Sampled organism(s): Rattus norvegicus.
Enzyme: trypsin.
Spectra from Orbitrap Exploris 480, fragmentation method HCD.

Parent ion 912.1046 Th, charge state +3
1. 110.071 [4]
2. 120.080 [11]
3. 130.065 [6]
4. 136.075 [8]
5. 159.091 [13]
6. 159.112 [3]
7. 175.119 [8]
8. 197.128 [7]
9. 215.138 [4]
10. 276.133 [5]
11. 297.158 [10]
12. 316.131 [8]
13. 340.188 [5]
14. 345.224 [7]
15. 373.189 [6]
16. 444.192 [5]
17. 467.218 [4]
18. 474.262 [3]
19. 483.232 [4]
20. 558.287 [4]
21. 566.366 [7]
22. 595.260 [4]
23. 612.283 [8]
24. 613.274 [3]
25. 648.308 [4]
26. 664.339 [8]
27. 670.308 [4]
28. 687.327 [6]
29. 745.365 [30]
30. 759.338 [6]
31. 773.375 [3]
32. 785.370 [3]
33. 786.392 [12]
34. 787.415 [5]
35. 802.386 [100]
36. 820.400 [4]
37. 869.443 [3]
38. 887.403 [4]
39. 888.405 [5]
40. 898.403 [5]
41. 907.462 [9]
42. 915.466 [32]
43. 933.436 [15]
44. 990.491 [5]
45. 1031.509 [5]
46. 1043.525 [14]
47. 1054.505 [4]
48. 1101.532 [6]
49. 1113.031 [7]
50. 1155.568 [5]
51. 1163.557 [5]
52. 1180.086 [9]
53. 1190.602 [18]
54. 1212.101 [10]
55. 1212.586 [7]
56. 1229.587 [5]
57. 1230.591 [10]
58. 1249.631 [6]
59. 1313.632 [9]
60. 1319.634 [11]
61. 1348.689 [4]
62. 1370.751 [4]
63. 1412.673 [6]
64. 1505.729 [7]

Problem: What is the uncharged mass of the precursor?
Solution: Subtract 1.00728 from the m/z and multiply the result by 3: 2733.292 Da.

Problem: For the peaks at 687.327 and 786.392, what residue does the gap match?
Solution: The gap comes to 99.065. The residue that fits is valine (V), residue mass 99.068.

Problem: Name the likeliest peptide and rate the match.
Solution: ITGTNAEVM(+15.99)PAQWEFQIGPC(+71.04)EGIR [0.90]

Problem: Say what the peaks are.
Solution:
y1: 175.119
y3: 345.224
y4: 474.262
y5: 648.308
y6: 745.365
y6^2: 373.189
y7: 802.386
y8: 915.466
y9: 1043.525
y10: 1190.602
y11: 1319.634
y12: 1505.729
b2: 215.138
b6: 558.287
b7: 687.327
b8: 786.392
b9: 933.436
b11: 1101.532
b12: 1229.587
y7-17: 785.370
b2-18: 197.128
b7-17: 670.308
int. FQ: 276.133
int. PAQ: 297.158
int. WE: 316.131
int. M(+15.99)PAQ: 444.192
int. PAQW: 483.232
immonium F: 120.080
immonium W: 159.091

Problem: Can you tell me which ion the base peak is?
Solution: m/z 802.386 is y7: the last 7 residues (GPCEGIR), charge 1+.

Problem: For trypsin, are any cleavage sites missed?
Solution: No.

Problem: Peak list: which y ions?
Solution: y1, y3, y4, y5, y6, y7, y8, y9, y10, y11 and y12.